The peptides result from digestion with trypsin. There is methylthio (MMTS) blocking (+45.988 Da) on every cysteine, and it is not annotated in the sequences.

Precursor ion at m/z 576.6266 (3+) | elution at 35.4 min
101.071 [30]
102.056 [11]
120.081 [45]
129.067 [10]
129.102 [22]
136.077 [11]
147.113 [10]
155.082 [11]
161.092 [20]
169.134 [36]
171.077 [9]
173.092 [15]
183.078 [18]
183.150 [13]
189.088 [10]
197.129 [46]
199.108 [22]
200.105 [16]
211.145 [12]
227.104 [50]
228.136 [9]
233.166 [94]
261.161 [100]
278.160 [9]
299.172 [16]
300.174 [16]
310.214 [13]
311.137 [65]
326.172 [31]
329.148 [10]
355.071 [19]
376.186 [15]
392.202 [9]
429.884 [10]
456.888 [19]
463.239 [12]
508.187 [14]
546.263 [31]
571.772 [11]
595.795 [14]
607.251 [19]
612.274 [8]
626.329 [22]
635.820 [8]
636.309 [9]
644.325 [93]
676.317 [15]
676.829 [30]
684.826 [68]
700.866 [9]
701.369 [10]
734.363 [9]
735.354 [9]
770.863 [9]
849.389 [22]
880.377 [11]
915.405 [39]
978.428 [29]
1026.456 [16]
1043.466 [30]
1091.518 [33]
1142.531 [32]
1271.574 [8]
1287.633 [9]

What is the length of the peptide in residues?
A total of 15 residues.

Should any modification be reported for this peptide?
No reportable modification.

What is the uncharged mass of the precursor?
First m/z − 1.00728, then × 3: 1726.858 Da.

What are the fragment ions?
147.113,y1
376.186,y3
626.329,y5
915.405,y8
1043.466,y9
1142.531,y10
571.772,y10(2+)
1271.574,y11
636.309,y11(2+)
684.826,y12(2+)
456.888,y12(3+)
734.363,y13(2+)
261.161,b2
129.102,y1-H2O
1026.456,y9-NH3
676.317,y12-NH3(2+)
233.166,a2
326.172,int(VPE)
101.071,imm. Q
102.056,imm. E
120.081,imm. F

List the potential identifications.
IFVPEVQSSDHINDK
Est. probability: 99%
Next best: none in contention